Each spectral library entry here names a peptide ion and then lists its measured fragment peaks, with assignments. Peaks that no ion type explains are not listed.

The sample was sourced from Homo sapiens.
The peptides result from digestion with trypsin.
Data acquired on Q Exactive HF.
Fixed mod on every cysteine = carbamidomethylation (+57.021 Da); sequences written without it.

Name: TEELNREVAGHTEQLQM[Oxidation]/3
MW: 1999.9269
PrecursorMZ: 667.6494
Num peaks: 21
110.071 35 imm. H
166.054 100 y1
203.103 31 a2
213.087 45 b2-H2O
231.098 29 b2
276.102 19 y2-H2O
277.085 32 y2-NH3
343.199 36 y3-CH4SO
618.806 25 b11^2
660.321 20 b12-H2O^2
669.328 22 b12^2
724.845 22 b13-H2O^2
733.850 37 b13^2
788.874 21 b14-H2O^2
797.878 70 b14^2
854.420 29 b15^2
872.413 10 b7
971.484 13 b8
1042.519 19 b9
1099.540 25 b10
1236.599 17 b11
Assignment confidence: 0.99